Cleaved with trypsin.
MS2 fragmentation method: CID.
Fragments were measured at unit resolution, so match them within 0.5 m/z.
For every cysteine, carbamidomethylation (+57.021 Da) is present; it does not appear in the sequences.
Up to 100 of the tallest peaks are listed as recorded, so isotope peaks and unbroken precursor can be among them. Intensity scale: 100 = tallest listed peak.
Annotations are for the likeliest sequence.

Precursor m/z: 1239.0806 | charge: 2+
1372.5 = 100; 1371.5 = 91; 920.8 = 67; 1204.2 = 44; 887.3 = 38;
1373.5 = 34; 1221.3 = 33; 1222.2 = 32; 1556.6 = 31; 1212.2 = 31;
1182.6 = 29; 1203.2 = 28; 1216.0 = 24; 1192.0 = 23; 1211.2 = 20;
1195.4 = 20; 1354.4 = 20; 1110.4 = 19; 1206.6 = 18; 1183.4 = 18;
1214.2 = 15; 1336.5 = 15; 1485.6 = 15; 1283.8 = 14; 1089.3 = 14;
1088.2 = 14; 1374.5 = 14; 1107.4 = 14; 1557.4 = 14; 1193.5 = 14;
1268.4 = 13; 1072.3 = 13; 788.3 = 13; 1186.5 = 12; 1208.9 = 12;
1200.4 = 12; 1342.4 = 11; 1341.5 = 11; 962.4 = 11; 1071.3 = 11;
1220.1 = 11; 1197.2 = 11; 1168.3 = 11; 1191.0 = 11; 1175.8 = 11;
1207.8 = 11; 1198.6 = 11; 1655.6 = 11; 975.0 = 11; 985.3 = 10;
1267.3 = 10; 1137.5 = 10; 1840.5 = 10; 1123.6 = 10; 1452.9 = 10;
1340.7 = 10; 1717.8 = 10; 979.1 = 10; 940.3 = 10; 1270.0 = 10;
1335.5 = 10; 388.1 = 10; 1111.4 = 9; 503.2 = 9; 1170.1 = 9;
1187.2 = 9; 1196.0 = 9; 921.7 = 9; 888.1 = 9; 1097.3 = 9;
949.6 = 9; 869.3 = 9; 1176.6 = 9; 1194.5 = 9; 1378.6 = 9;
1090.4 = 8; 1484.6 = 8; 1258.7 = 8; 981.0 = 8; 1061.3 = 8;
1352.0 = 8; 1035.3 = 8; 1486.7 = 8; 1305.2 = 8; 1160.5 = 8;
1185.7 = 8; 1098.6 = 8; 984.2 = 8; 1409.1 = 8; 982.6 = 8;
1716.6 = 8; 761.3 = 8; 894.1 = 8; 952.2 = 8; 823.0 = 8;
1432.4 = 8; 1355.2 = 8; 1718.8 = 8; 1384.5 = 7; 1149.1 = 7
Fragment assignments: {"388.1": "y3", "503.2": "y4", "761.3": "y6", "823.0": "b9", "894.1": "a10", "920.8": "y18++", "1071.3": "y9-H2O", "1072.3": "y9-NH3", "1088.2": "b12-H2O or y21++", "1089.3": "y9", "1090.4": "y9 iso1", "1203.2": "y11 or b13", "1354.4": "y13-NH3", "1371.5": "y13", "1484.6": "y14", "1716.6": "b19", "1717.8": "b19 iso1"}
Best match: GGSTGYDNAVALPAGGRGDEEDLQK (prob. 90%)
Chemical formula: C102H161N31O41
Precursor mass error: +0.0 ppm
Intensity explained: 22%
Backbone bonds with an ion: 8 of 24
Observed mass: 2476.147 Da